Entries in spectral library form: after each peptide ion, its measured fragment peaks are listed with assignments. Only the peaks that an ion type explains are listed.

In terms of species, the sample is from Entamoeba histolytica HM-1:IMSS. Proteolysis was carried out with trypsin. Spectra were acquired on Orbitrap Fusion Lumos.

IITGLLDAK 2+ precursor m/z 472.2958
129.102/22 (y1-H2O)
130.086/10 (y1-NH3)
147.113/20 (y1)
159.076/3 (int. TG)
171.112/3 (int. GL)
187.144/3 (int. IT-CO)
199.181/100 (a2)
200.139/3 (y2-H2O)
215.139/4 (int. IT)
218.150/20 (y2)
227.176/25 (b2)
272.160/15 (int. ITG)
333.177/18 (y3)
342.203/3 (int. LLD)
357.249/4 (a4)
385.244/5 (b4)
399.224/3 (int. GLLD)
446.261/13 (y4)
559.345/5 (y5)
616.366/22 (y6)
699.405/4 (y7-H2O)
717.413/88 (y7)
812.486/4 (y8-H2O)
830.498/13 (y8)
ID confidence: 0.99

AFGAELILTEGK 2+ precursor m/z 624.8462
130.086/5 (y1-NH3)
147.113/8 (y1)
186.124/4 (y2-H2O)
191.118/100 (a2)
197.128/3 (int. LT-H2O)
199.180/3 (int. LI-CO)
201.087/3 (int. AE)
204.134/18 (y2)
205.097/8 (int. FG)
215.139/5 (int. LT)
219.113/28 (b2)
227.175/4 (int. LI)
243.134/6 (int. EL)
258.108/10 (int. GAE)
276.134/40 (b3)
314.170/4 (int. AEL)
315.166/6 (y3-H2O)
319.177/5 (a4)
333.177/12 (y3)
347.171/5 (b4)
356.218/3 (int. ELI)
371.193/14 (int. GAEL)
405.178/3 (int. FGAE)
434.225/30 (y4)
476.212/3 (b5)
529.299/3 (y5-H2O)
547.308/33 (y5)
660.393/27 (y6)
773.476/26 (y7)
884.510/4 (y8-H2O)
902.519/20 (y8)
973.558/8 (y9)
1012.570/4 (y10-H2O)
1030.577/53 (y10)
ID confidence: 0.99

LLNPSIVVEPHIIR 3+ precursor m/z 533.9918
175.119/60 (y1)
199.181/100 (a2)
227.176/49 (b2)
280.167/16 (int. PSI-H2O)
298.175/24 (int. PSI)
318.203/39 (y5²⁺)
341.219/13 (b3)
397.244/11 (int. PSIV)
420.588/17 (y11³⁺)
481.792/15 (y8²⁺)
538.341/10 (y4)
630.375/10 (y11²⁺)
635.399/91 (y5)
764.440/52 (y6)
863.509/79 (y7)
962.577/72 (y8)
1075.663/25 (y9)
1162.695/20 (y10)
ID confidence: 0.99

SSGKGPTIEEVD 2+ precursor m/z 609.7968
134.045/25 (y1)
147.076/19 (a2)
175.071/24 (b2)
186.124/11 (int. GK)
187.144/15 (int. TI-CO)
201.123/11 (int. EV-CO)
211.108/6 (int. EV-H2O)
215.139/11 (int. TI)
229.119/10 (int. EV)
233.113/57 (y2)
241.081/14 (int. EE-H2O)
243.133/7 (int. IE)
259.093/33 (int. EE)
360.188/6 (b4)
372.177/7 (int. IEE)
417.209/8 (b5)
420.216/7 (b9-H2O²⁺)
429.222/23 (b9²⁺)
484.740/6 (b10-H2O²⁺)
493.744/8 (b10²⁺)
597.298/13 (b7-H2O)
615.309/26 (b7)
700.399/8 (a8)
710.384/13 (b8-H2O)
728.393/52 (b8)
839.426/12 (b9-H2O)
857.435/55 (b9)
958.477/6 (a10)
968.467/24 (b10-H2O)
986.478/100 (b10)
ID confidence: 0.99

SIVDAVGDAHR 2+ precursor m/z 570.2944
158.092/4 (y1-NH3)
173.128/100 (a2)
175.119/20 (y1)
201.123/57 (b2)
272.124/32 (int. VGD)
286.139/9 (int. VDA)
327.670/4 (y6²⁺)
363.188/5 (y7²⁺)
383.215/23 (y3)
415.219/6 (b4)
470.236/7 (y9²⁺)
486.253/4 (b5)
498.241/4 (y4)
555.263/48 (y5)
654.332/28 (y6)
725.368/37 (y7)
840.395/60 (y8)
939.463/51 (y9)
ID confidence: 0.99

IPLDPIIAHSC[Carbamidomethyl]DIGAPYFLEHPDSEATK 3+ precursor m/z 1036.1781
233.128/17 (int. PY-CO)
248.160/14 (y2)
261.123/17 (int. PY)
319.198/12 (y3)
324.228/17 (b3)
326.171/93 (int. PLD)
408.191/16 (int. PYF)
439.255/51 (b4)
442.710/10 (y8²⁺)
535.273/20 (y5)
536.313/12 (b5)
637.308/10 (y11²⁺)
649.393/16 (b6)
666.834/24 (b12²⁺)
747.351/100 (y7)
751.886/11 (b14²⁺)
767.364/49 (y13²⁺)
787.382/20 (int. PYFLEH)
866.401/11 (y8-H2O)
884.409/53 (y8)
998.483/20 (y27³⁺)
1013.453/28 (y9)
1126.536/30 (y10)
1137.511/16 (y20²⁺)
1173.029/12 (y21²⁺)
1229.566/9 (y22²⁺)
1273.604/22 (y11)
1332.660/13 (b12)
1334.641/31 (y24²⁺)
1436.667/11 (y12)
1448.698/10 (y26²⁺)
1533.721/79 (y13)
1573.802/28 (b15)
1661.779/28 (y15)
ID confidence: 0.99